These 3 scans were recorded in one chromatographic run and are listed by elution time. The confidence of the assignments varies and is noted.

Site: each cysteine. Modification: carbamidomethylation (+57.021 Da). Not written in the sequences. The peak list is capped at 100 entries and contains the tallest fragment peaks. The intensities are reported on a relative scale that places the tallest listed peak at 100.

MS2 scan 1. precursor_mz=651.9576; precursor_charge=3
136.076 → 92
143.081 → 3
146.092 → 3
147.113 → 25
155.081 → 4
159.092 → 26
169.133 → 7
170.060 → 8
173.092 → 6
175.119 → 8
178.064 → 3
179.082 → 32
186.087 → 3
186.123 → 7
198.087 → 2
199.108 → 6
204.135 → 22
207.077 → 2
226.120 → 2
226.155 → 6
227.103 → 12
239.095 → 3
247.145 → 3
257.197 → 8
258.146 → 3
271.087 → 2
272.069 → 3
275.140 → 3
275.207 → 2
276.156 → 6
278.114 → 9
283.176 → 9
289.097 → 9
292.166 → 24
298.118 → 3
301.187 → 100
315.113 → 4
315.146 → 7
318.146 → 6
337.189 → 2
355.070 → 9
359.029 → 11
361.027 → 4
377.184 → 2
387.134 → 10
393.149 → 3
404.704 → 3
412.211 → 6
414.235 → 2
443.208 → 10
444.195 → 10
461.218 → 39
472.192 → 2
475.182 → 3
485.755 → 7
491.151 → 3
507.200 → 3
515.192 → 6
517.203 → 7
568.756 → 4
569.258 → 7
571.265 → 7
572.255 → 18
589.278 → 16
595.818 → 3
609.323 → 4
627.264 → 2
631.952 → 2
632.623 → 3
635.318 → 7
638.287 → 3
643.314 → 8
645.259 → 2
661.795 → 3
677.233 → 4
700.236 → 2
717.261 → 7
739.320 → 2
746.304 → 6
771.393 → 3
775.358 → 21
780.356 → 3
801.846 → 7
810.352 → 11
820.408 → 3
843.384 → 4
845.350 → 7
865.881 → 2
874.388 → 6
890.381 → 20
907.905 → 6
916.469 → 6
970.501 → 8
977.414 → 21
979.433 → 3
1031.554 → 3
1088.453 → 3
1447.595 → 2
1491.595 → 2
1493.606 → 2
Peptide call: (carb)-YKKPECQSDWQCPGK
Confidence: 99%
Theoretical neutral mass: 1952.8509 Da; Backbone bonds with an ion: 11 of 14; From protein: Antileukoproteinase (SLPI, P03973); Neutral mass: 1952.851 Da
Annotated peaks:
| m/z | ion |
|---|---|
| 301.19 | y3 |
| 136.08 | immonium Y |
| 461.22 | y4 |
| 179.08 | a1 |
| 159.09 | immonium W |
| 147.11 | y1 |
| 204.14 | y2 |
| 977.41 | y8 |
| 775.36 | y6 |
| 890.38 | y7 |
| 572.26 | y5-NH3 |
| 589.28 | y5 |
| 227.10 | internal-PE |
| 810.35 | y13^2 |
| 387.13 | internal-PEC |
| 443.21 | y4-H2O |
| 444.20 | y4-NH3 |
| 289.10 | internal-CQ |
| 283.18 | y3-H2O |
| 257.20 | internal-KK |
| 186.12 | y2-H2O |
| 801.85 | y13-NH3^2 |
| 517.20 | internal-QSDW |
| 315.15 | internal-WQ |
| 226.16 | internal-KP |
| 515.19 | internal-PECQ |
| 746.30 | y12^2 |
| 199.11 | internal-PE-CO |
| 318.15 | b2-NH3 |
| 155.08 | internal-PG |
| 315.11 | internal-CPG |
| 1088.45 | y9-NH3 |
| 207.08 | b1 |
| 1491.60 | y12 |
| 865.88 | y14-NH3^2 |

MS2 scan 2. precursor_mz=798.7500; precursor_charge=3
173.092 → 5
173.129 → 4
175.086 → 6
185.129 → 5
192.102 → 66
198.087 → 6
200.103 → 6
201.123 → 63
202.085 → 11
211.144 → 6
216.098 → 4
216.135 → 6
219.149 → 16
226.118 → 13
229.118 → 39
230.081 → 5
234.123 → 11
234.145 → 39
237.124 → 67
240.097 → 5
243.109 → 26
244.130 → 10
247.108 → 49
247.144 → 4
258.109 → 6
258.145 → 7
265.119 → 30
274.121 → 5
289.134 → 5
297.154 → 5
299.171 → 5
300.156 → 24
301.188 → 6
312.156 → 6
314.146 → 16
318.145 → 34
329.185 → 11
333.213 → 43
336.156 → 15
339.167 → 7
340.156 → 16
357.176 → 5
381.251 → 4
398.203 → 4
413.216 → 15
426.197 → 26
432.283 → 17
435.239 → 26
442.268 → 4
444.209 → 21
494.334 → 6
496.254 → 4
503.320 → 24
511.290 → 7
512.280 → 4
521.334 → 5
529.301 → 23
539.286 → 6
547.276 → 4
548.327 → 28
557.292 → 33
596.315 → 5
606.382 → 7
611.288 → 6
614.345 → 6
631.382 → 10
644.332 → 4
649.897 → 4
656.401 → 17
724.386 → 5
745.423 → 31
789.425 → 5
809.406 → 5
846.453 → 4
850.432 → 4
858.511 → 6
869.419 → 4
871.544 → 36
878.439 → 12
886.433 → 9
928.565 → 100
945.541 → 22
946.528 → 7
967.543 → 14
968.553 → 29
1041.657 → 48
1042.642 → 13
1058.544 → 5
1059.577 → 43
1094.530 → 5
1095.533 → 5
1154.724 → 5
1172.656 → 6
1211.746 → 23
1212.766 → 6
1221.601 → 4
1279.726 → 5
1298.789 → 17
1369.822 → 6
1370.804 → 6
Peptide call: YTALDKWTN(deam)QLNSLNQAVVSK
Confidence: 50%
Not ruled out: YTALDKWTNQLNSLNQAVVSK with an M+1 precursor, probability 25%; YTALDKWTNQ(deam)LNSLNQAVVSK, probability 20%
From protein: COP9 signalosome complex subunit 2 (COPS2, P61201); Neutral mass: 2393.228 Da
Annotated peaks, assuming the first:
| m/z | ion |
|---|---|
| 237.12 | a2 |
| 247.11 | b2-H2O |
| 1059.58 | y10 |
| 333.21 | y3 |
| 234.15 | y2 |
| 318.15 | b3-H2O |
| 745.42 | y7 |
| 265.12 | b2 |
| 300.16 | internal-ALD |
| 503.32 | y5 |
| 945.54 | y9 |
| 432.28 | y4 |
| 314.15 | internal-NQA |
| 413.22 | internal-NQAV |
| 336.16 | b3 |
| 878.44 | b7 |
| 631.38 | y6 |
| 858.51 | y8 |
| 216.14 | y2-H2O |
| 1172.66 | y11 |
| 614.35 | y6-NH3 |
| 1095.53 | b9 M+1 |
| 357.18 | internal-N(deam)QL |
| 1094.53 | b9 |
| 299.17 | internal-QAV |

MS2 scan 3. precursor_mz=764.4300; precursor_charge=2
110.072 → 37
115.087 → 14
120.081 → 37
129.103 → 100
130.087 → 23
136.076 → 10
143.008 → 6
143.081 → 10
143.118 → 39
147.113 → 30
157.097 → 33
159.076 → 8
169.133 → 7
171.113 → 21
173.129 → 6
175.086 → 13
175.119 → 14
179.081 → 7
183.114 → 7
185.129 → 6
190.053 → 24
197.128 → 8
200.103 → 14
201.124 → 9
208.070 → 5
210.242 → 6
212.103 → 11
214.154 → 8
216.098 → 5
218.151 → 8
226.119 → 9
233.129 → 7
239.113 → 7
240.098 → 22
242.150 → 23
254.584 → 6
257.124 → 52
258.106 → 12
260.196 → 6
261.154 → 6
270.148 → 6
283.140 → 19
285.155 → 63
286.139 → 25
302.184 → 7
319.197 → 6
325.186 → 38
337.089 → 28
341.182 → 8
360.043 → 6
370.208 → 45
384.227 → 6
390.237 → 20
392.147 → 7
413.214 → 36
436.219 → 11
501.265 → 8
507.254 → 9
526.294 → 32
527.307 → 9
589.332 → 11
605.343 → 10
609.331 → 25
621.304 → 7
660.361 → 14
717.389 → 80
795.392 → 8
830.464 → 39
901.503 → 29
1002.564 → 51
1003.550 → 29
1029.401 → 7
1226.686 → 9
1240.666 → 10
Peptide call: (carb)-IQQLTALGAAQATAK
Confidence: 99%
Theoretical neutral mass: 1526.8417 Da; Backbone bonds with an ion: 13 of 14; From protein: Prefoldin subunit 5 (PFDN5, Q99471); Neutral mass: 1526.845 Da
Annotated peaks:
| m/z | ion |
|---|---|
| 129.10 | a1 |
| 717.39 | y8 |
| 285.16 | b2 |
| 257.12 | internal-QQ |
| 1002.56 | y11 |
| 370.21 | internal-QQL |
| 830.46 | y9 |
| 143.12 | internal-LG-CO |
| 413.21 | b3 |
| 157.10 | b1 |
| 526.29 | b4 |
| 147.11 | y1 |
| 901.50 | y10 |
| 609.33 | b5-H2O |
| 242.15 | internal-QL |
| 130.09 | y1-NH3 |
| 171.11 | internal-LG |
| 390.24 | y4 |
| 200.10 | internal-AQ |
| 660.36 | y7 |
| 115.09 | internal-AA-CO |
| 589.33 | y6 |
| 143.08 | internal-AA |
| 1226.69 | y13-NH3 |
| 201.12 | y2-NH3 |
| 214.15 | internal-QL-CO |
| 218.15 | y2 |
| 501.27 | y5-NH3 |
| 319.20 | y3 |
| 185.13 | internal-AL |

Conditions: Source species: Homo sapiens. Conditions of this sample: material: lung tissue; clinical group: adjacent non-tumor lung; method: label-free LC-MS/MS, Q Exactive, basic reversed-phase fractionation; fraction: bRPLC fraction 06. The digestion used trypsin. Fragmentation | HCD.